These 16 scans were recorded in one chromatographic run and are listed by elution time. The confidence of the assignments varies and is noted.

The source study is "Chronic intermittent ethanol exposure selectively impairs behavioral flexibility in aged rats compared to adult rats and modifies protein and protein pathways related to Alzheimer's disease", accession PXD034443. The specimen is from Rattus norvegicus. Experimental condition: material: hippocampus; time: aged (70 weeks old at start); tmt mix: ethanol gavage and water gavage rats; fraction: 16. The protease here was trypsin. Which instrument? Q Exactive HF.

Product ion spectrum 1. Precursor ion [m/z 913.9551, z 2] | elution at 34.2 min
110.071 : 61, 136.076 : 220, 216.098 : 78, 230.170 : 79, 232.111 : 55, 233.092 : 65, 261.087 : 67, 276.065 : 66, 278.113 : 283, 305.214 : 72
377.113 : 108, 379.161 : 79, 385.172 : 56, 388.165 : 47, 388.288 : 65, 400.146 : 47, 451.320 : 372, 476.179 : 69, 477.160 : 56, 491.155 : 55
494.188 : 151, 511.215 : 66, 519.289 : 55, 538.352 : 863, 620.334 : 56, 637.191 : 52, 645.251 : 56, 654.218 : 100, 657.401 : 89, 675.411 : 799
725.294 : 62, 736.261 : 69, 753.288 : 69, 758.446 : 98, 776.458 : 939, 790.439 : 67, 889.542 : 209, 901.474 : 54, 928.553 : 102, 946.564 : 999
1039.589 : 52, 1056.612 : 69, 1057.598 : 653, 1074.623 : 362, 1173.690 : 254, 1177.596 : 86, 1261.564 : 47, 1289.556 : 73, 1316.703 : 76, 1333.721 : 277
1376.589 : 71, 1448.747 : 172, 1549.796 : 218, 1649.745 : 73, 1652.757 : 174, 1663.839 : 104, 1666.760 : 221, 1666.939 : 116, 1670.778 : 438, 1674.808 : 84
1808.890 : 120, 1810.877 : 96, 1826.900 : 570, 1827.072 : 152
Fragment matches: 946.564 y6, 776.458 y4, 538.352 y2, 675.411 y3, 1057.598 y7-17, 1826.900 p, 451.320 y1, 1074.623 y7, 278.113 b2, 1333.721 y9, 1173.690 y8, 136.076 immonium Y, 1549.796 y11, 889.542 y5, 1448.747 y10, 494.188 b4, 377.113 int TDC[+57.0215], 1663.839 y12, 928.553 y6-18, 654.218 b5, 758.446 y4-18, 657.401 y3-18, 379.161 b3, 216.098 int NT, 1316.703 y9-17, 1289.556 b11, 305.214 cleaved tag, 1376.589 b12, 753.288 b6, 1056.612 y7-18, 476.179 b4-18, 736.261 b6-17, 261.087 b2-17, 276.065 int DC[+57.0215], 725.294 a6, 110.071 immonium H, 477.160 b4-17, 491.155 int NTDC[+57.0215], 637.191 b5-17, 1261.564 a11, 388.165 int C[+57.0215]VQ
Ranked matches:
1. YNTDC[+57.0215]VQGLTHSK[+304.2071]	99%
Error: +0.2 ppm | Intensity explained: 80% | From protein: Sodium/potassium-transporting ATPase subunit alpha-3 (Atp1a3, P06687) | Protein positions: 45-57 | Species: Rattus norvegicus

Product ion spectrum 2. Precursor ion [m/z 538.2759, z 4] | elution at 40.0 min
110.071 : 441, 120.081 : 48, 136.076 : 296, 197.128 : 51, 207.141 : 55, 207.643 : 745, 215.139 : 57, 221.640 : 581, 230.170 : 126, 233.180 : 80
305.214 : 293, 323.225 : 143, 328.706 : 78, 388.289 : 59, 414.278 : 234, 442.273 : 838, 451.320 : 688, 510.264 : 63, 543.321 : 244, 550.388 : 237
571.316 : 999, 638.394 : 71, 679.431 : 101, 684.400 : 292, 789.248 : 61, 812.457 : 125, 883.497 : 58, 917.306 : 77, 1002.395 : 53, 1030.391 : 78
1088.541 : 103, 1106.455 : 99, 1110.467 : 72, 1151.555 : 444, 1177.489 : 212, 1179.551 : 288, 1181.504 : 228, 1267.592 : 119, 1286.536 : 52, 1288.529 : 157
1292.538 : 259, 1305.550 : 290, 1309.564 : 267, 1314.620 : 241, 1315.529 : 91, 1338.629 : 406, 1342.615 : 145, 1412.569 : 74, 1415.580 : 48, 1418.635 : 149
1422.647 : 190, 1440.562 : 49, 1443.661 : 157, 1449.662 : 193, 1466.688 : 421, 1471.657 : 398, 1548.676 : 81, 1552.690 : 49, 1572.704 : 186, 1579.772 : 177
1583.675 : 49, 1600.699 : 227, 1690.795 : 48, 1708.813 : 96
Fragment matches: no assignments
Ranked matches: not identified

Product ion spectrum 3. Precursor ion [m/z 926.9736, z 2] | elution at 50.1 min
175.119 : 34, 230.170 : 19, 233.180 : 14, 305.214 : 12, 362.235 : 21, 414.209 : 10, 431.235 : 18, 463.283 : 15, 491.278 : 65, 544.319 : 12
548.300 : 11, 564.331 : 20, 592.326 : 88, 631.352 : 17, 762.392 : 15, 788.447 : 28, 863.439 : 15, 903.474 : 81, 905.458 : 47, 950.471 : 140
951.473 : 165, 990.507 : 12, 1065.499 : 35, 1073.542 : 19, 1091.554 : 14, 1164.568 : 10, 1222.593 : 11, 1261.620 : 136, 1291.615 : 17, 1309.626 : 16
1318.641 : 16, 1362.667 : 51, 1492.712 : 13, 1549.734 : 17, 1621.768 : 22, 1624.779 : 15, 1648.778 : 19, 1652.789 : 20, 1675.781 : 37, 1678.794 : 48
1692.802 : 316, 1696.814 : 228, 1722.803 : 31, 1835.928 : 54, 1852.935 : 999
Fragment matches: 1852.935 p, 951.473 y9 iso1, 950.471 y9, 1261.620 y12, 592.326 b3, 903.474 b6, 491.278 b2, 1362.667 y13, 1065.499 y10, 175.119 y1, 788.447 b5, 362.235 b1, 564.331 a3, 1073.542 b8-18, 431.235 y4, 1291.615 b10-18, 631.352 y6, 1309.626 b10, 762.392 y7, 863.439 y8, 463.283 a2, 1091.554 b8, 305.214 cleaved tag, 990.507 b7, 544.319 y5, 1222.593 b9, 414.209 y4-17, 1164.568 y11
Ranked matches:
1. [+304.2071]-GETPVN[+0.9840]STMSIGQAR	99%
Error: +0.3 ppm | Intensity explained: 69% | From protein: Guanine nucleotide-binding protein subunit gamma (Gng3, A6HZV1) | Protein positions: 3-17 | Species: Rattus norvegicus

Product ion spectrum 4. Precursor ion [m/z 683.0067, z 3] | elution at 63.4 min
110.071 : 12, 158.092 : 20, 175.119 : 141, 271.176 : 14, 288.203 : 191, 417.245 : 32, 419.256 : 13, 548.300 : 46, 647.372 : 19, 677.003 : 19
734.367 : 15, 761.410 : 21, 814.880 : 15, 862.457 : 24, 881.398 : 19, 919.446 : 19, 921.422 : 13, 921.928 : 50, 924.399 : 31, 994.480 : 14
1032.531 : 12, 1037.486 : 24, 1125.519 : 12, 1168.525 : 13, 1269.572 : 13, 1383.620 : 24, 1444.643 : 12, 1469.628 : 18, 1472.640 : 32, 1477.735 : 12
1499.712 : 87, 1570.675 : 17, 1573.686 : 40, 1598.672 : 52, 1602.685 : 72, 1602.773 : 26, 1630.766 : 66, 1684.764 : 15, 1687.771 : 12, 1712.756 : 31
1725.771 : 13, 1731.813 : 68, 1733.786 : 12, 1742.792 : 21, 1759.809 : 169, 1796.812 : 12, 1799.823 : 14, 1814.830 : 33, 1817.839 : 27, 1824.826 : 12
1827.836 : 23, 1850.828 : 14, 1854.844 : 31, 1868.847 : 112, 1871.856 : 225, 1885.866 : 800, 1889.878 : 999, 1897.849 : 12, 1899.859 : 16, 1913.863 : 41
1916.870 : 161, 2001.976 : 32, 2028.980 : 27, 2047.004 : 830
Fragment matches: no assignments
Ranked matches: unassigned

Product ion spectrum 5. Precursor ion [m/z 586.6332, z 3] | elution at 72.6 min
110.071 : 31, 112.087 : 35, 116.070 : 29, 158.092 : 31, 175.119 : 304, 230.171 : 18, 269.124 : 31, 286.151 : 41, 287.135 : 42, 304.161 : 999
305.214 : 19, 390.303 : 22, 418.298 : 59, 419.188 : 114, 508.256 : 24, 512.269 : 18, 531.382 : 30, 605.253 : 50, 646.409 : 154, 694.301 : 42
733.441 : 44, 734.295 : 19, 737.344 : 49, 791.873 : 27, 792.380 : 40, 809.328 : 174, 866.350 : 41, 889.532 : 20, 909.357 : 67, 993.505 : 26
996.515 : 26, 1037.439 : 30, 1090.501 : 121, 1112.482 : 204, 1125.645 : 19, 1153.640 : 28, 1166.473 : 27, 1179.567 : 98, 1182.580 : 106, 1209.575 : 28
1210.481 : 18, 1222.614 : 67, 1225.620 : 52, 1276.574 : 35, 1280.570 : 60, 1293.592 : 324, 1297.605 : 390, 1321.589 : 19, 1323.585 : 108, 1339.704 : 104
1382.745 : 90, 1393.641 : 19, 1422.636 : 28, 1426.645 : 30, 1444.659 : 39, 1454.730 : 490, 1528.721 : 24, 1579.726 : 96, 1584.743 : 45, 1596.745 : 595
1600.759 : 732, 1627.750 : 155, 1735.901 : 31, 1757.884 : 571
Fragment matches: no assignments
Ranked matches: no reliable match

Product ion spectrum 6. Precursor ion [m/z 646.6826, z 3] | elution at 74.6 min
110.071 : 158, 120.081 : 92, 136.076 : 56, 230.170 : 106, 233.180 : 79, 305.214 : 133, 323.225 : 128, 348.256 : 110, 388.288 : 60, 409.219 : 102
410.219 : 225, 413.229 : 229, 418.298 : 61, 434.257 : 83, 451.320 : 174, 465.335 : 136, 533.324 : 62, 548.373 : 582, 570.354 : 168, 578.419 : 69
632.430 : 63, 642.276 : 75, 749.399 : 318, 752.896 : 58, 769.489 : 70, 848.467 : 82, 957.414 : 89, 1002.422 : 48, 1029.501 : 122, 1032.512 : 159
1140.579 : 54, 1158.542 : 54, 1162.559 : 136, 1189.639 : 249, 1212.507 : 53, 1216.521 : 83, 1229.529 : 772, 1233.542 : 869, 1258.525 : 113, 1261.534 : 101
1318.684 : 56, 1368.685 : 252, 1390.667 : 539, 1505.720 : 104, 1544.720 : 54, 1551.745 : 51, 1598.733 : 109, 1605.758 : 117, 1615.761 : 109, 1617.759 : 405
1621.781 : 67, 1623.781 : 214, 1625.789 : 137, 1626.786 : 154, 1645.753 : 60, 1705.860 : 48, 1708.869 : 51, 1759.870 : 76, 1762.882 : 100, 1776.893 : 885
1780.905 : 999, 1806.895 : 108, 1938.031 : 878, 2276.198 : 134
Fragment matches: 1938.031 p, 548.373 y2, 1390.667 b9, 749.399 b4, 1189.639 y7, 451.320 y1, 1162.559 b7, 305.214 cleaved tag, 434.257 b1, 848.467 b5, 752.896 y10(2+), 136.076 immonium Y
Ranked matches:
1. [+304.2071]-ESLDVYELDPK[+304.2071], carrying a sodium ion in place of a proton (+21.982 Da) at an undetermined site	90%
From protein: Acid ceramidase (Asah1, Q6P7S1) | Protein positions: 299-309 | Species: Rattus norvegicus

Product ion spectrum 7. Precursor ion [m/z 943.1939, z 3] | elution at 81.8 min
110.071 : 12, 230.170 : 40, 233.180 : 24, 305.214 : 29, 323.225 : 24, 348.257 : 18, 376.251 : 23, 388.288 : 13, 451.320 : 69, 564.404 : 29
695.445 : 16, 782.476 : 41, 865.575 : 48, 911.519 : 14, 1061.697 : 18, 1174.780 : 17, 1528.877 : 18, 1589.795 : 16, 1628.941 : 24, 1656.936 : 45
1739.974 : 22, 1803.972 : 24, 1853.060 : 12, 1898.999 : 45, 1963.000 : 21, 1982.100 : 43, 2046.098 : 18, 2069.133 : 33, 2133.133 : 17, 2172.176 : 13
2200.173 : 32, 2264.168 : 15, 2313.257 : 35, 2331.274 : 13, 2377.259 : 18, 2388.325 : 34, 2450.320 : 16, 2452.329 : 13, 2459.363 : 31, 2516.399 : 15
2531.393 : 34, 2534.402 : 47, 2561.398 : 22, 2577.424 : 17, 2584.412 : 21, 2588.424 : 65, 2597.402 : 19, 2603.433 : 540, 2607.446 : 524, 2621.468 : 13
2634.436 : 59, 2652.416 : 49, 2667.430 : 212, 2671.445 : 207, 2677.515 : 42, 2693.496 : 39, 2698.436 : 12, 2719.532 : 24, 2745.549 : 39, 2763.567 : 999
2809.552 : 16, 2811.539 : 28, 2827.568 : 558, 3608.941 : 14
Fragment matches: no assignments
Ranked matches: none found

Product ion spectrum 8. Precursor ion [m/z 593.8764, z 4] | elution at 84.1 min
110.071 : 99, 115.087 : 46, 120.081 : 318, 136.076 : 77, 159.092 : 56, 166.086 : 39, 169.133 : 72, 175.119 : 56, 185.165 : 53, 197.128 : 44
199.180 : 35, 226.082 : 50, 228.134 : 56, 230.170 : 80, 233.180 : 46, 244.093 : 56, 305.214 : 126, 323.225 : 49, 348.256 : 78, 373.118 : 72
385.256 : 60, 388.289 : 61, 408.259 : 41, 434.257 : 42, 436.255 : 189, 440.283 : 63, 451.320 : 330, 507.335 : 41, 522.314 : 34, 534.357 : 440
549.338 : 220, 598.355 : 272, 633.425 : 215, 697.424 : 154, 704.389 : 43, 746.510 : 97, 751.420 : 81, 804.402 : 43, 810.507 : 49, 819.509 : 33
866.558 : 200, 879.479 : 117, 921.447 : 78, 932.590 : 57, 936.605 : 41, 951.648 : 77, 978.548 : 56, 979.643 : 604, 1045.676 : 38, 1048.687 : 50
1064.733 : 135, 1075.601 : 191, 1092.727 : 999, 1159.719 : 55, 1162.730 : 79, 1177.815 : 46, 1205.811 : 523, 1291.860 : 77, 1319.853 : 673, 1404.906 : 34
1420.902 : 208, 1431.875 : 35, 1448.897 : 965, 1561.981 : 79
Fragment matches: 1092.727 b4, 1448.897 b7, 1319.853 b6, 979.643 b3, 1205.811 b5, 534.357 y2-64, 451.320 y1, 598.355 y2, 633.425 y3-64, 1420.902 a7, 866.558 b2, 697.424 y3, 1064.733 a4, 305.214 cleaved tag, 746.510 y4-64, 1561.981 b8, 1291.860 a6, 951.648 a3, 228.134 int IN, 244.093 int NE, 226.082 int NE-18, 810.507 y4, 1177.815 a5, 1431.875 b7-17
Ranked matches:
1. [+304.2071]-K[+304.2071]ELIINEILVM[+15.9949]K[+304.2071] as its M+1 isotope	99%
Intensity explained: 69% | From protein: Serine/threonine-protein kinase PAK 2 (Pak2, Q64303) | Protein positions: 288-299 | Species: Rattus norvegicus

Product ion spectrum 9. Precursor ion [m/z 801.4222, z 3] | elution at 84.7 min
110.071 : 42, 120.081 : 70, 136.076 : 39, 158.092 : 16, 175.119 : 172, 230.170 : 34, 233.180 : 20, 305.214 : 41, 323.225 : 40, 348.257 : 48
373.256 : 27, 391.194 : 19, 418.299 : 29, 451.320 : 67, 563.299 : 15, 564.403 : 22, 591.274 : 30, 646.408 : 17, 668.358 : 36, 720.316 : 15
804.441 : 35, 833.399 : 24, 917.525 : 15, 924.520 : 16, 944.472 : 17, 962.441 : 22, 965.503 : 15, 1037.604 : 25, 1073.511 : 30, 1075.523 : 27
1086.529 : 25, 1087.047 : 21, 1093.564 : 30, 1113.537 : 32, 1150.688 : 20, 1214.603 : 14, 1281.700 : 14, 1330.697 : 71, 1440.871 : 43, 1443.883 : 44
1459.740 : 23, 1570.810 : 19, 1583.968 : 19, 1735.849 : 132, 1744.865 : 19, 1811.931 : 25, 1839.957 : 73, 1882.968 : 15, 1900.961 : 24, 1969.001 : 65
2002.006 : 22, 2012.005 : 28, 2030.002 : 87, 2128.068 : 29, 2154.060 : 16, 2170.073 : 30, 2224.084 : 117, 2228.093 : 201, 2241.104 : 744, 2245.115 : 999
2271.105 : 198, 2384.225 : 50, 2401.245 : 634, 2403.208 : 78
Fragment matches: 175.119 y1, 2030.002 b15, 1839.957 y16, 1969.001 y17, 305.214 cleaved tag, 136.076 immonium Y, 804.441 b4, 1093.564 y10, 2012.005 b15-18, 373.256 y3, 1900.961 b14, 2002.006 a15, 1744.865 b12, 158.092 y1-17, 563.299 b2, 965.503 y9, 917.525 b5
Ranked matches:
1. [+304.2071]-EELQLLQEQGSYVGEVVR, carrying a sodium ion in place of a proton (+21.982 Da) at an undetermined site	40%

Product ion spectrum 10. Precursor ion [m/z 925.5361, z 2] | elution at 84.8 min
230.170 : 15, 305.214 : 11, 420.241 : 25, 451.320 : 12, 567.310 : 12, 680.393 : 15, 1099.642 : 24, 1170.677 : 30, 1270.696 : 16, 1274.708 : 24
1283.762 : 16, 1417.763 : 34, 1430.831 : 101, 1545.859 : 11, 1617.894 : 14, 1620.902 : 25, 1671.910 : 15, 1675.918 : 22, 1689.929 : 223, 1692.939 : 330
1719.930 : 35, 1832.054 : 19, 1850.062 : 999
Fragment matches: no assignments
Ranked matches: no confident match

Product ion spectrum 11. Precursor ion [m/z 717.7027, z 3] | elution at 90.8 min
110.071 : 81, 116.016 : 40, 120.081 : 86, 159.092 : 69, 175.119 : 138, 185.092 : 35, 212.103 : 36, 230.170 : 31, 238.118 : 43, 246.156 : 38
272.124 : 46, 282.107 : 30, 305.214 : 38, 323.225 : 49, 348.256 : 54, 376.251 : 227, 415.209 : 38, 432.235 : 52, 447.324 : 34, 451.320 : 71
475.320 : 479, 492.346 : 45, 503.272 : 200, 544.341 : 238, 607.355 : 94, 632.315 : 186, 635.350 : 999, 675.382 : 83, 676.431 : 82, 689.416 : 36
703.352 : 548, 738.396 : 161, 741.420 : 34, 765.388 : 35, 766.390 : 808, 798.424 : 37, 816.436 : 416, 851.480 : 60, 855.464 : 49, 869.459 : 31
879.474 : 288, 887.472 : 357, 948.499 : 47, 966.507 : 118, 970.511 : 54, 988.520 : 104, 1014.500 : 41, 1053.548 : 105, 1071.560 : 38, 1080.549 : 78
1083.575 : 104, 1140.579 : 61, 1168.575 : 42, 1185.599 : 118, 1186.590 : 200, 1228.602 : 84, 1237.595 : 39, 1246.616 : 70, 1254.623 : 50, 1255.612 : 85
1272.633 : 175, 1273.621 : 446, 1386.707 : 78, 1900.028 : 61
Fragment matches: 635.350 b3, 766.390 b4, 703.352 y6, 475.320 b2, 816.436 y7, 887.472 y8, 879.474 b5, 376.251 b1, 503.272 y4, 632.315 y5, 1272.633 y12, 738.396 a4, 175.119 y1, 966.507 b6, 1185.599 y11, 1053.548 y10-18, 988.520 y9, 607.355 a3, 1255.612 y12-17, 1080.549 b7, 1246.616 b9-18, 159.092 immonium W, 851.480 a5, 348.256 a1, 970.511 y9-18, 432.235 y3, 1254.623 y12-18, 948.499 b6-18, 272.124 int AEA, 1168.575 y11-17, 415.209 y3-17, 246.156 y2, 305.214 cleaved tag, 1071.560 y10, 798.424 y7-18, 185.092 int T[-18.0106]T, 447.324 a2, 869.459 y8-18
Ranked matches:
1. [+304.2071]-AVC[+57.0215]MLSNT[-18.0106]TAIAEAWAR	75%
2. [+304.2071]-AVC[+57.0215]MLSNTT[-18.0106]AIAEAWAR	15%
The site of the modification is ambiguous.

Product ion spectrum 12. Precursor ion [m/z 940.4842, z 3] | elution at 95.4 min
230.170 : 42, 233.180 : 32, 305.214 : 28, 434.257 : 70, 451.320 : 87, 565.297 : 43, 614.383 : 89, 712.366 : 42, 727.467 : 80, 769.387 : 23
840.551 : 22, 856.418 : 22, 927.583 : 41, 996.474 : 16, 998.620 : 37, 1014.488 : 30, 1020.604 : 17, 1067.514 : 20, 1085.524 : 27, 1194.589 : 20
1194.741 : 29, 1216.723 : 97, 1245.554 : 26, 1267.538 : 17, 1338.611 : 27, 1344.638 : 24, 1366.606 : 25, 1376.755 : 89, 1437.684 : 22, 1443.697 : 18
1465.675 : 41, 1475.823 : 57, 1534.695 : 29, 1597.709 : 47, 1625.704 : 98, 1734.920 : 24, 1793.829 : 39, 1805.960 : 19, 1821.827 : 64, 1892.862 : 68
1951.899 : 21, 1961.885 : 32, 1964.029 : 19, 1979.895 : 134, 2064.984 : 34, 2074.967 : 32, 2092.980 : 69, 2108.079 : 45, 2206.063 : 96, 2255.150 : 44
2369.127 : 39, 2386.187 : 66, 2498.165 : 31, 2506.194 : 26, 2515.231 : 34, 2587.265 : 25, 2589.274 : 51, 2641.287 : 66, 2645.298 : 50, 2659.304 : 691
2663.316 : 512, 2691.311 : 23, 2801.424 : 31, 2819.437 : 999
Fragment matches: no assignments
Ranked matches: none found

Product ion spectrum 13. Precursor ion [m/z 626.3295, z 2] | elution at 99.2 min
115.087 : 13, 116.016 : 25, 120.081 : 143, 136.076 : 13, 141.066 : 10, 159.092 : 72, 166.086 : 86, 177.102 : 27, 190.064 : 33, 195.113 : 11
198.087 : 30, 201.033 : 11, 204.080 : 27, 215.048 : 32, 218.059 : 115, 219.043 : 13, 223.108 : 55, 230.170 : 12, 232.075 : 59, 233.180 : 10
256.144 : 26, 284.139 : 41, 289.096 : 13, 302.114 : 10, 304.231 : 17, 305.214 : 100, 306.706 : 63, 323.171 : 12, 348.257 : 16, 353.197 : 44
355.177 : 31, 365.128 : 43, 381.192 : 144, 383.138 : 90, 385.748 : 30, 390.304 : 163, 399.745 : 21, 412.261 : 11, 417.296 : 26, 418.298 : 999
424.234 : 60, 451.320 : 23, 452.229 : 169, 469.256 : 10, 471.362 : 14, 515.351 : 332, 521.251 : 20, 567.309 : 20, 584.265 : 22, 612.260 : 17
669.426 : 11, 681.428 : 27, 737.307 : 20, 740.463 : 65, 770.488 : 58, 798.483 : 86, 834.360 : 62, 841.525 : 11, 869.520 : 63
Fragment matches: 418.298 b1, 515.351 b2, 452.229 int PPWA, 390.304 a1, 381.192 int PPW, 120.081 immonium F, 218.059 int C[+57.0215]G, 305.214 cleaved tag, 383.138 y3, 798.483 b4, 166.086 y1, 159.092 immonium W, 869.520 b5, 834.360 y7, 232.075 int AC[+57.0215], 770.488 a4, 223.108 y2, 365.128 y3-18, 284.139 int PW, 190.064 int C[+57.0215]G-28, 355.177 int PWA, 204.080 int AC[+57.0215]-28, 256.144 int PW-28, 737.307 y6, 612.260 int PPWAC[+57.0215], 289.096 int AC[+57.0215]G, 195.113 int PP, 841.525 a5
Ranked matches:
1. [+304.2071]-LPPWAC[+57.0215]GF	99%
Error: +0.2 ppm | Intensity explained: 81% | From protein: Prolyl endopeptidase-like (Prepl, Q5HZA6) | Protein positions: 385-392 | Species: Rattus norvegicus

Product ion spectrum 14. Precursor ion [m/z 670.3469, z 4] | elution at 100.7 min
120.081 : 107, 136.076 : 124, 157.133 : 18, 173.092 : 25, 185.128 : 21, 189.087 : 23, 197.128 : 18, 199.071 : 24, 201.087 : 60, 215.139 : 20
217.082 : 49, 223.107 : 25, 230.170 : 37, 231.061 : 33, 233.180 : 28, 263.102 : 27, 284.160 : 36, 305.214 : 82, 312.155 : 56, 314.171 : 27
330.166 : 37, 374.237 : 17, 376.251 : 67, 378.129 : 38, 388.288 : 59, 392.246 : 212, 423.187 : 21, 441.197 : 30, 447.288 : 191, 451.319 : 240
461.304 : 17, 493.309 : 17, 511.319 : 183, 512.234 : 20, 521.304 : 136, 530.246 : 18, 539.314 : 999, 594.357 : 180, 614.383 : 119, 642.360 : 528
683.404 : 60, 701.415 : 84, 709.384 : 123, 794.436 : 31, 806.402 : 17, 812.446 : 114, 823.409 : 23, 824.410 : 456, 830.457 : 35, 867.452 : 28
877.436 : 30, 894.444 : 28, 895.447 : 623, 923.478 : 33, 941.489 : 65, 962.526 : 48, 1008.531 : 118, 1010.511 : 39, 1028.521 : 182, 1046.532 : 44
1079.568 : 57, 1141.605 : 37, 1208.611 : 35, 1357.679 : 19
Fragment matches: 895.447 b6, 824.410 b5, 451.319 y1, 447.288 b2, 1028.521 y6, 594.357 b3, 136.076 immonium Y, 709.384 b4, 614.383 y2, 1008.531 b7, 812.446 y4, 120.081 immonium F, 701.415 y3, 305.214 cleaved tag, 376.251 b1, 941.489 y5, 201.087 int AE, 683.404 y3-18, 1079.568 b8, 312.155 int LDT-18, 217.082 int DT, 1010.511 y6-18, 378.129 int FDD, 1141.605 y7, 330.166 int LDT, 1208.611 b9, 231.061 int DD, 923.478 y5-18, 794.436 y4-18, 441.197 int LSEE[-18.0106], 877.436 b6-18, 867.452 a6, 263.102 int FD, 314.171 int IAE, 173.092 int AE-28, 199.071 int E[-18.0106]S, 189.087 int DT-28, 185.128 int AI, 215.139 int TL, 1357.679 y9, 157.133 int AI-28, 197.128 int TL-18, 806.402 b5-18
Ranked matches:
1. [+304.2071]-AAFDDAIAELDTLSEE[-18.0106]SYK[+304.2071]	40%
2. [+304.2071]-AAFDDAIAELDTLSE[-18.0106]ESYK[+304.2071]	25%
3. [+304.2071]-AAFDDAIAELDTLSEES[-18.0106]YK[+304.2071]	20%
The site of the modification is ambiguous.
From protein: 14-3-3 protein epsilon (Ywhae, P62260) | Protein positions: 197-215 | Species: Rattus norvegicus

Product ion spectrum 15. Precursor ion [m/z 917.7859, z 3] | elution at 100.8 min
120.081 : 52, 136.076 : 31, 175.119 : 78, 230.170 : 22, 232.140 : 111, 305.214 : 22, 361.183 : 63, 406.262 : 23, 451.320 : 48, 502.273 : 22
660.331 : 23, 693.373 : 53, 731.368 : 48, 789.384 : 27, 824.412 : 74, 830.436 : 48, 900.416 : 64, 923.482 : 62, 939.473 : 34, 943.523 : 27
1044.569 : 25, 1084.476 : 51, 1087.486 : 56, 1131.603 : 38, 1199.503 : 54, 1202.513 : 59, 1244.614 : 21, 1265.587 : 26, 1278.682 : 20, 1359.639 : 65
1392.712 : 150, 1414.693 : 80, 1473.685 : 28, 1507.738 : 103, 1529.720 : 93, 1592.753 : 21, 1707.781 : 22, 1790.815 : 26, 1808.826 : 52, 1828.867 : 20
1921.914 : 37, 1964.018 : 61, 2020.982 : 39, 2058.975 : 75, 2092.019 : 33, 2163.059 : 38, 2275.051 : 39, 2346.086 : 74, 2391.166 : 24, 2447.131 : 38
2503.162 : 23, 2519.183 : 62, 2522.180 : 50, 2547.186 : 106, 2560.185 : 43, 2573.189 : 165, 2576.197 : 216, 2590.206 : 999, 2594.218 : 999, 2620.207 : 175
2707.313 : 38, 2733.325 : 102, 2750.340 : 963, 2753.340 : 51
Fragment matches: 1392.712 y13, 232.140 y2, 1507.738 y14, 175.119 y1, 2058.975 y19, 824.412 b5, 2346.086 y22, 1359.639 b10, 361.183 y3, 923.482 b6, 693.373 b4, 1808.826 b14, 120.081 immonium F, 731.368 y7, 830.436 y8, 2560.185 b22-17, 2275.051 y21, 2020.982 b16, 1131.603 y11, 2163.059 b18, 1921.914 b15, 2092.019 b17, 1473.685 b11, 943.523 y9, 1790.815 b14-18, 1044.569 y10, 2391.166 b20, 406.262 b1, 660.331 y6, 2503.162 b21-17, 305.214 cleaved tag, 1707.781 b13, 1244.614 b9, 1828.867 y17
Ranked matches:
1. [+304.2071]-TASEMVLADDNFSTIVAAVEEGR + a sodium ion in place of a proton (+21.982 Da) (site open)	90%

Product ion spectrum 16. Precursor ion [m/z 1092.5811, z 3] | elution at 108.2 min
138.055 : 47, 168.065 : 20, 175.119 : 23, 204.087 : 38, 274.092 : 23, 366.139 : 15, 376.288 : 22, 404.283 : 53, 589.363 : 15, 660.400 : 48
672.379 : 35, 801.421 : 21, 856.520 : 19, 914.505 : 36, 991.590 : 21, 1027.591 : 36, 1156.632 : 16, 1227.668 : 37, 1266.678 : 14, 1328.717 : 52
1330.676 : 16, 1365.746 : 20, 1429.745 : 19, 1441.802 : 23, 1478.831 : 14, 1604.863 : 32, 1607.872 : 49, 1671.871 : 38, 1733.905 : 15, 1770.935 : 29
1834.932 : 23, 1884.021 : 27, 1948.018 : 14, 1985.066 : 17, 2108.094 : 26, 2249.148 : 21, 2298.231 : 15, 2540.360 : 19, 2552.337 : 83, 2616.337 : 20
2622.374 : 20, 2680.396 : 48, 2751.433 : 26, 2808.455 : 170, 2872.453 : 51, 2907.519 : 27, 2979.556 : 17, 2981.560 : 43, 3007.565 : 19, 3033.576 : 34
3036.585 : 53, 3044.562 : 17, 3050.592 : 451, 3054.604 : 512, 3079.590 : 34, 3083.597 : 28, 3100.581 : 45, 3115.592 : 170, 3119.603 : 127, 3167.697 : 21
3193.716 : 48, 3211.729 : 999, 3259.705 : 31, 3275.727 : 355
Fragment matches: no assignments
Ranked matches: unassigned